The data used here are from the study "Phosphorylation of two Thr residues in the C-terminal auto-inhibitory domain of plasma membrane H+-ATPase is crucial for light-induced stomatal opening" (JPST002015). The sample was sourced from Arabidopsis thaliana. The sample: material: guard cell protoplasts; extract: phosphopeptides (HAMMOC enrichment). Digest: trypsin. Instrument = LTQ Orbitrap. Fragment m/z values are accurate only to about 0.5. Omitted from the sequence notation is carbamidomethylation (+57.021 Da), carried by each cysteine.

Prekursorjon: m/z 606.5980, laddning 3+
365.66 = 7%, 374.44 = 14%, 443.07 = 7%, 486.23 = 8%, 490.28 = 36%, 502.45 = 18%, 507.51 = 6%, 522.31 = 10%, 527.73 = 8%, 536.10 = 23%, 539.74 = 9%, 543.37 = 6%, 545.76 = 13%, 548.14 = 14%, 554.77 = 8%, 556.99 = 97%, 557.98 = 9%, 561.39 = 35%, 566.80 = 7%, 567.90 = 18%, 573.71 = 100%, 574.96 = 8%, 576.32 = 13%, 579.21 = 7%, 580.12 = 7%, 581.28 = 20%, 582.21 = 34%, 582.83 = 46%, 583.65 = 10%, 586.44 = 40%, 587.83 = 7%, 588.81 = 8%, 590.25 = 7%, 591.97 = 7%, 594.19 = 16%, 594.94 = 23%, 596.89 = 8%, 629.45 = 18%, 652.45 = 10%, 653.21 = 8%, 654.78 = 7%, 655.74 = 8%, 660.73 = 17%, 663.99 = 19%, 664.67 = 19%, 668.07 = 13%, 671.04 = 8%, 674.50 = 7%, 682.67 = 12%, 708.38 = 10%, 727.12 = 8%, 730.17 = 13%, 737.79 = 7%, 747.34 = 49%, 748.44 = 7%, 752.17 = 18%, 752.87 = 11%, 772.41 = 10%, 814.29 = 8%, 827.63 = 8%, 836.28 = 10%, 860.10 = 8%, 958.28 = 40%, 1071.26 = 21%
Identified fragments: y(4) (490.28) | y(5) +A (561.39) | y(6) +W (747.34) | y(6)^2 (374.44) | y(10)^2 (652.45) | y(12)^2 +AE (752.17) | b(8) (958.28) | b(9) +L (1071.26) | b(9)^2 (536.10) | b(10)^2 +W (629.45) | b(11)^2 +A (664.67) | b(13)^2 +SQ (772.41) | b(14)^2 +Q (836.28) | y(5)-H2O (543.37) | y(8)-H2O^2 (486.23) | y(11)-H3PO4^2 (668.07) | b(11)-H2O^2 (655.74) | p-H3PO4^3 (573.71) | y(6) M+1 (748.44)
Best candidate: INSAES(ph)M(ox)ELWASQQK 70%; else INS(ph)AESM(ox)ELWASQQK 30%
Same sequence; the site is what is uncertain.
Protein: Sucrose-phosphate synthase 1 (SPS1, Q94BT0); Residues: 150-164; Taxon: Arabidopsis thaliana; Measured neutral mass: 1816.772 Da